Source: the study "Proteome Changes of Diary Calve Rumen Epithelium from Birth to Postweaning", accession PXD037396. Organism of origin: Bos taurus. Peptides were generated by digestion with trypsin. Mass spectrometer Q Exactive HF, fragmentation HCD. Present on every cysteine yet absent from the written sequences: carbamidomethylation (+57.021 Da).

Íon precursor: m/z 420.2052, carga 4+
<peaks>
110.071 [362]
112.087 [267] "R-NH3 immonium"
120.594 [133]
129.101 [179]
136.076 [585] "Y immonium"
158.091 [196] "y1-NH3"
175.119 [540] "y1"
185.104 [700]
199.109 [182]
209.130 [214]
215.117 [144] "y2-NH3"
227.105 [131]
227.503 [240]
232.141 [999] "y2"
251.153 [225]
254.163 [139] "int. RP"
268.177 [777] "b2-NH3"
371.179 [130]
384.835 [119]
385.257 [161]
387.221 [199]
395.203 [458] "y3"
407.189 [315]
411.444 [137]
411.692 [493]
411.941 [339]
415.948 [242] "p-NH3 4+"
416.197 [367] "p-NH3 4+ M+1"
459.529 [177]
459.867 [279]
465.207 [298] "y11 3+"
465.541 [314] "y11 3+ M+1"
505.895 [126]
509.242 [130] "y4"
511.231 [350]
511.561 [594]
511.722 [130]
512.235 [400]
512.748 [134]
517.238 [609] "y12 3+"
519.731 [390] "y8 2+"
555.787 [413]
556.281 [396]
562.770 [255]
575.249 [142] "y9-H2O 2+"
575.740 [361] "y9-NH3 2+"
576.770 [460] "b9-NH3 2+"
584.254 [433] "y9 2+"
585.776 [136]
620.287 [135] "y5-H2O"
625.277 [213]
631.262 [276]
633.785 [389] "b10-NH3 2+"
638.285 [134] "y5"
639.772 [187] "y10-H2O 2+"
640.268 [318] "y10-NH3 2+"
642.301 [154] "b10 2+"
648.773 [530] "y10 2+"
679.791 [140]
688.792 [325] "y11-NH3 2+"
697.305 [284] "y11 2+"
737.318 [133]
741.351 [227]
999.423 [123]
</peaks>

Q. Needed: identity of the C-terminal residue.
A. Arginine, i.e. R.

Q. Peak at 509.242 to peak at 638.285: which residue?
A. They sit 129.043 apart, and that matches glutamate (E) (residue mass 129.043).

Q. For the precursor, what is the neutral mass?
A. By the relation M = (m/z − 1.00728) × 4, M is 1676.792 Da.

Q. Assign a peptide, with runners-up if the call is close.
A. KRPEEERDENYGR (prob. 99%)

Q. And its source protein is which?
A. Sciellin (SCEL, A0A3Q1LGF4), residues 48 to 60.

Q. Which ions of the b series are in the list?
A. b10.

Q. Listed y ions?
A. y1, y2, y3, y4, y5, y8, y9, y10, y11 and y12.

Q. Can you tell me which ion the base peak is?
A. The signal at m/z 232.141 is annotated y2: the last 2 residues (GR), charge 1+.